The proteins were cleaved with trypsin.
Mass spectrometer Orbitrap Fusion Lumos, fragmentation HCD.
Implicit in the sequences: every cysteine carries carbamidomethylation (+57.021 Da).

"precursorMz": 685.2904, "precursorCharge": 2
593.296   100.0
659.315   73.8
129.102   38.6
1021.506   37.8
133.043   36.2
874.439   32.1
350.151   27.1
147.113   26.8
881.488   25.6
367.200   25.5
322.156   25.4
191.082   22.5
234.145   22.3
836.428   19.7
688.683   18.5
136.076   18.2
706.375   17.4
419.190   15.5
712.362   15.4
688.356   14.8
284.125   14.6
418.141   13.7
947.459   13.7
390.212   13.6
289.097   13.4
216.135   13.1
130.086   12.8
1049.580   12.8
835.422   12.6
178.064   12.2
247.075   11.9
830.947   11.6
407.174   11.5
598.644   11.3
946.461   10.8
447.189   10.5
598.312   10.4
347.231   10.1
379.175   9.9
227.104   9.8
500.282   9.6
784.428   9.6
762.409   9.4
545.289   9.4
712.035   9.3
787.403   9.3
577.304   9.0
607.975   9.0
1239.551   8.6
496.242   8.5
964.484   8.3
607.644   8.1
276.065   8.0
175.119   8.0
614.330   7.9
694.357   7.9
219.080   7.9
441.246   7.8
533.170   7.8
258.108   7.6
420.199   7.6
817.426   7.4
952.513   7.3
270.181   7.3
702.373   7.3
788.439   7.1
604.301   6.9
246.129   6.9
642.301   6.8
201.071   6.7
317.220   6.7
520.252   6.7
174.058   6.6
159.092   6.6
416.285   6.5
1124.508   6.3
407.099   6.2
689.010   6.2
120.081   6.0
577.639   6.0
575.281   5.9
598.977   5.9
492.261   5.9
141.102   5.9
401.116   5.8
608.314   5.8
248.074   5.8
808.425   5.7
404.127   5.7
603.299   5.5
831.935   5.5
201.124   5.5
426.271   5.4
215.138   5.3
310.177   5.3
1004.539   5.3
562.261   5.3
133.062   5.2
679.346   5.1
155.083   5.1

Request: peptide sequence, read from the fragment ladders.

The 2+ precursor ion, m/z 685.2904, has neutral mass 1368.566 Da.

y ladder (C-terminus first), start = water + proton (19.018):
y1 147.113: +128.095 = K
y2 310.177: +163.064 = Y
y3 367.200: +57.023 = G
y4 496.242: +129.042 = E
y5 593.296: +97.054 = P
y6 706.375: +113.079 = L/I
y7 835.422: +129.047 = E
Going from the last y ion to the whole peptide (MH+): 534.15 = a gap, left open

These steps get as far as [534.15 Da]ELPEGYK, leaving the gaps open. Mass does not tell L from I, so L stands for either.

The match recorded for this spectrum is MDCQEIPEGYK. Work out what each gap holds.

The gap of 534.15 is MDC(+57.02)Q, calculated 534.157.
Whole peptide: calculated 1368.569 Da, measured 1368.566.

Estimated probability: 0.99
Labelled peaks: y1-H2O at 129.102 | y1-NH3 at 130.086 | imm(C(cam)) at 133.043 | imm(Y) at 136.076 | y1 at 147.113 | a2 at 219.080 | b2 at 247.075 | internal PEG at 284.125 | y2 at 310.177 | y3 at 367.200 | internal DCQ at 404.127 | internal CQE at 418.141 | internal PEGY at 447.189 | y4 at 496.242 | internal DCQE at 533.170 | y9++ at 562.261 | y5-H2O at 575.281 | y5 at 593.296 | y6 at 706.375 | y7 at 835.422 | y8-NH3 at 946.461